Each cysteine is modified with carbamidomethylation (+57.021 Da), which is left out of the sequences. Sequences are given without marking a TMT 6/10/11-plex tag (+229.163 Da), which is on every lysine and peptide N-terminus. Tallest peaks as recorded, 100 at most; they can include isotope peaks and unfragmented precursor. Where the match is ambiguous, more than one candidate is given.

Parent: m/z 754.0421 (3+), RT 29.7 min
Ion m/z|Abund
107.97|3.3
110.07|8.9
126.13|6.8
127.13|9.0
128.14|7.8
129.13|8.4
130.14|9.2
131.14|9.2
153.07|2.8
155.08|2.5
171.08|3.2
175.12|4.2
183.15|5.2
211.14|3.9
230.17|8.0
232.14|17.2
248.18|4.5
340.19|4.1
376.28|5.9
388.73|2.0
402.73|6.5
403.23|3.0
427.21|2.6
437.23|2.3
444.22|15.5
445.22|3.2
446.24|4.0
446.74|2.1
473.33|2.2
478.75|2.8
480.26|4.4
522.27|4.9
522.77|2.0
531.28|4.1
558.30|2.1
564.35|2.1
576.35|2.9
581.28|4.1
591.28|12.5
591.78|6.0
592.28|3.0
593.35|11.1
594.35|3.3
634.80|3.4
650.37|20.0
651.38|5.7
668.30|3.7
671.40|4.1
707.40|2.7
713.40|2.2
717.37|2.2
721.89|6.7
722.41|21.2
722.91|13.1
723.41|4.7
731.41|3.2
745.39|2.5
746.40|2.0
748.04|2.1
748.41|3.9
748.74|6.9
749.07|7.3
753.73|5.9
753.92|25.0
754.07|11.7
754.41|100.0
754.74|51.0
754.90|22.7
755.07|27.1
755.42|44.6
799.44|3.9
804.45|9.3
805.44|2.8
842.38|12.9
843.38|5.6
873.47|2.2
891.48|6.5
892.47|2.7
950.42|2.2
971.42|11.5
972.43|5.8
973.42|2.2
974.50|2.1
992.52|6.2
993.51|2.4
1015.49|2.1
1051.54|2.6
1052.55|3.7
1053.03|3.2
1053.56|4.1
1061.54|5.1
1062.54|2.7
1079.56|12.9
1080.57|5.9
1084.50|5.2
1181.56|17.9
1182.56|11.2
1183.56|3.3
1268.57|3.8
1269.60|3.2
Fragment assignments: [(175.12, "y1"), (232.14, "y2"), (444.22, "y4"), (581.28, "y5"), (668.30, "y6"), (842.38, "y8"), (971.42, "y9"), (1084.50, "y10"), (1181.56, "y11"), (591.28, "y11 2+"), (1268.57, "y12"), (634.80, "y12 2+"), (480.26, "b2"), (593.35, "b3"), (650.37, "b4"), (804.45, "b6"), (891.48, "b7"), (992.52, "b8"), (1079.56, "b9"), (873.47, "b7-H2O"), (974.50, "b8-H2O"), (1061.54, "b9-H2O"), (748.04, "precursor-H2O 3+"), (155.08, "internal GP"), (183.15, "internal PL-CO"), (211.14, "internal PL"), (340.19, "internal PLE"), (110.07, "Imm-H"), (230.17, "intact tag"), (126.13, "tag reporter"), (127.13, "tag reporter"), (128.14, "tag reporter"), (129.13, "tag reporter"), (130.14, "tag reporter"), (131.14, "tag reporter"), (445.22, "y4 13C"), (591.78, "y11 2+ 13C"), (592.28, "y11 2+ 13C2"), (594.35, "b3 13C"), (651.38, "b4 13C"), (843.38, "y8 13C"), (972.43, "y9 13C"), (1062.54, "b9-H2O 13C"), (1080.57, "b9 13C"), (1182.56, "y11 13C"), (1183.56, "y11 13C2")]
Ranked matches:
* SYLGPGSTSPLESSSHPN(+0.98)GR [0.98]
Error: +3.3 ppm
Protein: Sodium-dependent neutral amino acid transporter SLC6A17 (Slc6a17, P31662)
Location: 693-712
Organism: Rattus norvegicus
Measured neutral mass: 2259.104 Da
Order not fixed by the main ion series: S1-Y2, P5-G6, P17-N18

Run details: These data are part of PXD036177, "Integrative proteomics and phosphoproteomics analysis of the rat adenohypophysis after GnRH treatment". Organism(s): Rattus norvegicus. Recorded for this sample: material: adenohypophysis; multiplexed conditions: negative control and GnRH (gonadorelin) treated. The protease used was trypsin. Instrument: Q Exactive HF (fragmentation by HCD).